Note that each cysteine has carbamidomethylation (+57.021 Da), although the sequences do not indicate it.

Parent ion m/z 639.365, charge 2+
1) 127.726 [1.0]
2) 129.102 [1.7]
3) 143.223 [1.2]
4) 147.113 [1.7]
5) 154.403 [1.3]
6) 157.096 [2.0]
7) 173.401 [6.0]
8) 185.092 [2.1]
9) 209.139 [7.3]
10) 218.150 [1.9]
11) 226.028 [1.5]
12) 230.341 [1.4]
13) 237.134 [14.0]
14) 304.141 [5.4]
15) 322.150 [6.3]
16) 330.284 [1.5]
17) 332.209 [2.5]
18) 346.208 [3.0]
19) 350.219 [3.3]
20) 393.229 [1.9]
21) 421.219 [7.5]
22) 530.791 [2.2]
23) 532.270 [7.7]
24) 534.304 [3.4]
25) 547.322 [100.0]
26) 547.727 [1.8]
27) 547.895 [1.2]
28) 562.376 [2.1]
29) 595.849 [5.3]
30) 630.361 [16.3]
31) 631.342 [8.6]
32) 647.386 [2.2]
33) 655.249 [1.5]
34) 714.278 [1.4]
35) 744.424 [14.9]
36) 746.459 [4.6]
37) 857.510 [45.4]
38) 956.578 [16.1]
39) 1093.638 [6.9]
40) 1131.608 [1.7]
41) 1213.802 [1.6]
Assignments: y1+ = 147.113 | y2+ = 218.150 | y4+ = 346.208 | y6+ = 532.270 | y7+ = 631.342 | y8+ = 744.424 | y9+ = 857.510 | y10+ = 956.578 | y11+ = 1093.638 | y11++ = 547.322 | y12++ = 595.849 | b2+ = 185.092 | b3+ = 322.150 | b4+ = 421.219 | b5+ = 534.304 | b6+ = 647.386 | b7+ = 746.459 | b11++ = 530.791 | b12+ = 1131.608 | y1-H2O+ = 129.102 | b3-H2O+ = 304.141 | a2+ = 157.096 | prec-H2O++ = 630.361 | HV-CO internal = 209.139 | HV internal = 237.134 | HVL internal = 350.219
Peptide call: SPHVLLVGEGAAK
Probability: 99%
Elemental formula: C57H96N16O17 | Theoretical neutral mass: 1276.7139 Da | Explained intensity: 91% | Backbone bonds with an ion: 10 of 12 | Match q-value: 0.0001 | Protein: N(4)-(Beta-N-acetylglucosaminyl)-L-asparaginase (FEAC_28500, A0A0D8FQ55) | Organism: Ferrimicrobium acidiphilum | Precursor neutral mass: 1276.715 Da | Residues the ladder does not order: G8-E9, G10-A11

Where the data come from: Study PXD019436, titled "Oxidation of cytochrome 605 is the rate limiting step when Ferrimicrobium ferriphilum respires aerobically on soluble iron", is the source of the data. Sample origin: Ferrimicrobium acidiphilum DSM 19497. Recorded for this sample: run type: fraction series; strain: DSM 19497; material: cells; fraction: basic reverse phase fraction 09. Proteins were proteolysed with trypsin. How were the spectra acquired? On Orbitrap Fusion, using HCD.